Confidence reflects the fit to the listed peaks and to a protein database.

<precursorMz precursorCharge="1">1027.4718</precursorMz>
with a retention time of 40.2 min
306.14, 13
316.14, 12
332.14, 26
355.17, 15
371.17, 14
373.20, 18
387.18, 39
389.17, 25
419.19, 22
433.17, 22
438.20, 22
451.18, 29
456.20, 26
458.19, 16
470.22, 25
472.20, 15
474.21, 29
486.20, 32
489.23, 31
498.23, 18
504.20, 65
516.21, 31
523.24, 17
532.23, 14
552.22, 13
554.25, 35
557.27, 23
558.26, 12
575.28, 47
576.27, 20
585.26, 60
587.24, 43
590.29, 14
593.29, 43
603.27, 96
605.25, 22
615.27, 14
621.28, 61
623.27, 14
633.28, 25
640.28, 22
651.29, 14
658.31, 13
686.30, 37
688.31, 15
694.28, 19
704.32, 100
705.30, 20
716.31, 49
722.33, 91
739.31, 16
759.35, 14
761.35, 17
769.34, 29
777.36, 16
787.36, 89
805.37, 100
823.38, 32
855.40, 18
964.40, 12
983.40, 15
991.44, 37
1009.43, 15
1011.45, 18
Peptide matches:
  ATVDSFTTW [near certain]
Modified residues: none
Monoisotopic mass: 1026.4658 Da
Mass error: -1.3 ppm
Intensity explained: 40%
Bonds covered: 6 of 8
From protein: Piezo-type mechanosensitive ion channel component 2 (PIEZO2, Q9H5I5)
Protein's organism: Homo sapiens
Peak identities:
| m/z | ion |
|---|---|
| 805.37 | b8-H2O |
| 704.32 | b7-H2O |
| 603.27 | b6-H2O |
| 722.33 | b7 |
| 621.28 | b6 |
| 593.29 | a6 |
| 387.18 | b4 |
| 554.25 | y4 |
| 823.38 | b8 |
| 474.21 | b5 |
| 451.18 | internal-DSFT |
| 456.20 | b5-H2O |
| 389.17 | y3-H2O |
| 855.40 | y7 |
| 1009.43 | parent-H2O |
| 623.27 | y5-H2O |
| 306.14 | y2 |
| 316.14 | internal-TVD |

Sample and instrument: Biological source: Homo sapiens. Experimental condition: material: pleural effusion cells; clinical group: epithelioid malignant pleural mesothelioma; extract: HLA class I peptides (W6/32 immunoprecipitation). Protease: none. MS instrument: Bruker Daltonics timsTOF series.